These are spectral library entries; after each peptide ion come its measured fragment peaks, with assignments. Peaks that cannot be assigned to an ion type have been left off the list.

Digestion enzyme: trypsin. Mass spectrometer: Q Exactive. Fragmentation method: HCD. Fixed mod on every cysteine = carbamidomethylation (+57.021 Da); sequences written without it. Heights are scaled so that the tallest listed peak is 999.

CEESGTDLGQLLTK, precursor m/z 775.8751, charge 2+
<pre>
(129.102 648) <y(1)-H2O>
(130.086 203) <y(1)-NH3>
(133.043 301) <a(1)>
(147.113 406) <y(1)>
(248.160 336) <y(2)>
(262.086 698) <a(2)>
(286.138 125) <int DLG>
(290.080 999) <b(2)>
(299.171 136) <int LGQ>
(361.244 278) <y(3)>
(419.122 610) <b(3)>
(474.330 180) <y(4)>
(659.413 390) <y(6)>
(766.866 364) <prec-H2O^2>
(772.496 267) <y(7)>
(887.517 207) <y(8)>
(988.566 154) <y(9)>
(1045.581 596) <y(10)>
(1132.621 608) <y(11)>
(1243.654 132) <y(12)-H2O>
(1261.660 587) <y(12)>
</pre>
Certainty: near certain

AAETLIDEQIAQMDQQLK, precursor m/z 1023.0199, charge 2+
<pre>
(143.081 123) <b(2)>
(147.113 139) <y(1)>
(185.128 51) <int IA>
(187.144 76) <int TL-CO>
(197.129 50) <int TL-H2O>
(201.087 55) <int AE>
(213.087 70) <int ET-H2O>
(215.139 119) <int TL>
(231.097 54) <int ET>
(242.149 52) <int QI>
(260.197 119) <y(2)>
(272.124 103) <b(3)>
(326.173 65) <int ETL-H2O>
(344.182 70) <int ETL>
(355.161 341) <b(4)-H2O>
(371.231 60) <y(3)-NH3>
(373.173 259) <b(4)>
(388.256 117) <y(3)>
(415.218 63) <int AETL>
(458.263 211) <a(5)>
(468.246 516) <b(5)-H2O>
(486.259 499) <b(5)>
(499.290 85) <y(4)-NH3>
(516.314 184) <y(4)>
(581.331 146) <b(6)-H2O>
(599.342 222) <b(6)>
(631.342 323) <y(5)>
(714.370 92) <b(7)>
(762.382 380) <y(6)>
(825.399 79) <b(8)-H2O>
(843.413 132) <b(8)>
(872.428 64) <y(7)-H2O>
(873.417 149) <y(7)-NH3>
(890.441 363) <y(7)>
(953.465 108) <b(9)-H2O>
(961.478 999) <y(8)>
(971.470 184) <b(9)>
(1066.543 59) <b(10)-H2O>
(1074.562 460) <y(9)>
(1084.554 159) <b(10)>
(1185.596 120) <y(10)-NH3>
(1202.623 246) <y(10)>
(1313.658 79) <y(11)-H2O>
(1314.627 59) <y(11)-NH3>
(1331.665 278) <y(11)>
(1429.668 99) <y(12)-NH3>
(1446.691 993) <y(12)>
(1542.744 64) <y(13)-NH3>
(1559.776 577) <y(13)>
(1672.861 98) <y(14)>
</pre>
Certainty: near certain

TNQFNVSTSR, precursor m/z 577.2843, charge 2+
<pre>
(84.045 384) <imm. Q-NH3>
(87.056 209) <imm. N>
(101.071 712) <imm. Q>
(112.087 89) <imm. R-NH3>
(120.081 280) <imm. F>
(158.092 94) <y(1)-NH3>
(175.119 613) <y(1)>
(188.103 84) <a(2)>
(198.087 159) <b(2)-H2O>
(199.071 202) <b(2)-NH3>
(216.098 999) <b(2)>
(262.152 137) <y(2)>
(327.129 153) <b(3)-NH3>
(344.157 248) <b(3)>
(363.200 197) <y(3)>
(390.175 84) <int NQF>
(450.230 884) <y(4)>
(460.732 376) <y(8)-H2O^2>
(491.227 79) <b(4)>
(549.298 373) <y(5)>
(646.319 78) <y(6)-NH3>
(663.342 814) <y(6)>
(810.410 903) <y(7)>
(921.441 154) <y(8)-NH3>
(938.469 546) <y(8)>
</pre>
Certainty: near certain

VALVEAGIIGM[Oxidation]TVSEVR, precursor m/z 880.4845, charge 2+
<pre>
(143.118 175) <a(2)>
(157.134 52) <int AL-CO>
(171.113 312) <b(2)>
(175.119 328) <y(1)>
(185.128 125) <int AL>
(185.165 212) <int LV-CO>
(199.180 236) <int II-CO>
(201.123 65) <int TV>
(213.160 165) <int LV>
(227.175 181) <int II>
(229.118 130) <int VE>
(242.150 88) <int AGI>
(256.202 52) <a(3)>
(274.187 182) <y(2)>
(284.197 838) <b(3)>
(300.155 164) <int VEA>
(341.219 68) <int GIIG>
(342.203 82) <int LVE>
(355.270 160) <a(4)>
(371.192 135) <int EAGI>
(383.266 192) <b(4)>
(403.230 72) <y(3)>
(413.240 262) <int ALVE>
(490.262 240) <y(4)>
(512.311 139) <b(5)>
(583.347 175) <b(6)>
(612.370 54) <a(7)>
(640.367 328) <b(7)>
(672.364 56) <y(6)-H2O>
(690.381 147) <y(6)>
(753.452 303) <b(8)>
(830.438 410) <y(8)-CH4SO>
(837.420 148) <y(7)>
(866.536 53) <b(9)>
(894.436 999) <y(8)>
(943.524 336) <y(9)-CH4SO>
(1007.519 890) <y(9)>
(1113.631 281) <y(11)-CH4SO>
(1120.611 160) <y(10)>
(1177.626 676) <y(11)>
(1184.668 189) <y(12)-CH4SO>
(1248.663 458) <y(12)>
(1313.702 190) <y(13)-CH4SO>
(1377.706 510) <y(13)>
(1476.771 102) <y(14)>
</pre>
Certainty: near certain

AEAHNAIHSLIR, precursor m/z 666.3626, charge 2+
<pre>
(102.055 226) <imm. E>
(110.072 504) <imm. H>
(158.092 227) <y(1)-NH3>
(173.092 142) <a(2)>
(175.119 729) <y(1)>
(201.087 306) <b(2)>
(288.203 134) <y(2)>
(381.187 315) <a(4)>
(409.182 387) <b(4)>
(488.318 331) <y(4)>
(523.226 276) <b(5)>
(530.804 987) <y(9)^2>
(566.325 900) <y(10)^2>
(594.262 314) <b(6)>
(625.379 708) <y(5)>
(630.849 106) <y(11)^2>
(657.357 252) <prec-H2O^2>
(657.850 536) <prec-NH3^2>
(707.341 213) <b(7)>
(738.461 455) <y(6)>
(809.498 534) <y(7)>
(923.540 999) <y(8)>
</pre>
Certainty: near certain

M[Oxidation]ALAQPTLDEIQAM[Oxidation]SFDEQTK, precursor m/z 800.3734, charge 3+
<pre>
(219.080 547) <b(2)>
(244.129 628) <y(4)-H2O^2>
(248.161 252) <y(2)>
(256.165 711) <int ALA>
(304.168 234) <a(3)>
(332.163 691) <b(3)>
(403.201 485) <b(4)>
(427.219 517) <int PTLD>
(505.261 368) <y(4)>
(531.260 999) <b(5)>
(556.263 564) <int PTLDE>
(591.762 284) <y(10)-H2O^2>
(620.290 443) <y(5)>
(669.347 245) <int PTLDEI>
(729.356 272) <b(7)>
(767.361 377) <y(6)>
(842.445 279) <b(8)>
(854.389 990) <y(7)>
(957.461 248) <b(9)>
(958.470 265) <b(9) M+1>
(1001.417 719) <y(8)>
(1008.470 501) <y(9)-CH4SO>
(1072.447 944) <y(9)>
(1086.515 786) <b(10)>
(1183.484 425) <y(10)-NH3>
(1199.605 249) <b(11)>
(1200.524 597) <y(10)>
</pre>
Certainty: near certain